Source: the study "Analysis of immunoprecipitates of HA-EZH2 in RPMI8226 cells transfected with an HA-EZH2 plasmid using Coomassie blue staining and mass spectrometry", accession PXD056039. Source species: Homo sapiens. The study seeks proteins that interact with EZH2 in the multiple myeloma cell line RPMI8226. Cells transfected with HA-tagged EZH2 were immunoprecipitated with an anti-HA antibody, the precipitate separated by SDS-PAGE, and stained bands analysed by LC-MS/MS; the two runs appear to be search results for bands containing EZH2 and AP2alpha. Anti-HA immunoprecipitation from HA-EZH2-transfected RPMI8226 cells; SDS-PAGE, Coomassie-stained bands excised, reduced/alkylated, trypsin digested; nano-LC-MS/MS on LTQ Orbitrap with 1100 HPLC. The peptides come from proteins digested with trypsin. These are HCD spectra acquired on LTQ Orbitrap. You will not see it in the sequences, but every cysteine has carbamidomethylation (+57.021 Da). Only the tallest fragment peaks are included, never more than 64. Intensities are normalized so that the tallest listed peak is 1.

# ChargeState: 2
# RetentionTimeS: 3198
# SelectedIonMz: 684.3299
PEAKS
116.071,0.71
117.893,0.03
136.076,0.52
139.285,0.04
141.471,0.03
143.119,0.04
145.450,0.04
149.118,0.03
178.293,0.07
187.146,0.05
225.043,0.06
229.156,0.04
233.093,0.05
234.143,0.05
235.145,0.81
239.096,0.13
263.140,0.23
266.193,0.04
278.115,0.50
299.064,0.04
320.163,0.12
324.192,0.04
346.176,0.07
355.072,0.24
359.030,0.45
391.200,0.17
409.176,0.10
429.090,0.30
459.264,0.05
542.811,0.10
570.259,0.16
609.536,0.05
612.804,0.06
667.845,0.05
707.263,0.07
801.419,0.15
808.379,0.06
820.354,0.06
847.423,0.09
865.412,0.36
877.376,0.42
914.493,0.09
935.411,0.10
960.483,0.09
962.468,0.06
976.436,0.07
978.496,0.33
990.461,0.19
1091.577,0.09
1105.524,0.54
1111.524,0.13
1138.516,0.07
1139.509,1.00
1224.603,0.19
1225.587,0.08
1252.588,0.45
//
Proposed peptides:
* YVGIEREM(diox)EIP (confidence 90%)
Elemental formula: C59H94N14O21S
Precursor error: +1.0 ppm
Backbone bonds with an ion: 6 of 10
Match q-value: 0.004
Protein: Histone-lysine N-methyltransferase EZH2 (EZH2, Q15910)
Taxon: Homo sapiens
Observed mass: 1366.645 Da
Order not fixed by the main ion series: Y1-V2, E5-E7, M8-E9
Peak identities: b9 = 1139.509, a2 = 235.145, y1 = 116.071, y9 = 1105.524, imm. Y = 136.076, b10 = 1252.588, b2 = 263.140, a10 = 1224.603, b9^2 = 570.259, b3 = 320.163, y7 = 935.411, b7 = 847.423, y2 = 229.156